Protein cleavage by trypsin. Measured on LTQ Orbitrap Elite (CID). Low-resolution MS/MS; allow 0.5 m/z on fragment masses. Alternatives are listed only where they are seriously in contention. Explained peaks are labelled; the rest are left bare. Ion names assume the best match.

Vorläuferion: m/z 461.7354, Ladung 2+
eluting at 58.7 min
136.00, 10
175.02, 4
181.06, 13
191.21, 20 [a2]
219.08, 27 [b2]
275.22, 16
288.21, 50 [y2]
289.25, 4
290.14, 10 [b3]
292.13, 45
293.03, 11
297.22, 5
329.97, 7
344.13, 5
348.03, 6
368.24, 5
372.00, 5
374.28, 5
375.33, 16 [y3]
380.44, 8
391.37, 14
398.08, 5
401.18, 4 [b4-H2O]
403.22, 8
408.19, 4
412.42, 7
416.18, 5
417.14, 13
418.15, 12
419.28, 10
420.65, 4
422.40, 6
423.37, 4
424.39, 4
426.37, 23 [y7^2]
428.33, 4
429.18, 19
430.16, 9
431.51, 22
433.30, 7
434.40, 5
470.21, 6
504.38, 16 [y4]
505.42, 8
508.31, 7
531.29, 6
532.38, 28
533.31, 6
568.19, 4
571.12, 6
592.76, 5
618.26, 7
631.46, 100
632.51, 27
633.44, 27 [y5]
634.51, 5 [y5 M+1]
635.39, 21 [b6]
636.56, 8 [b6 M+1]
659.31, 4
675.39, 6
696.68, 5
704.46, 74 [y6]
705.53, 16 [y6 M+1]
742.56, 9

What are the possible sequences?
AFAEESLR
Confidence: confident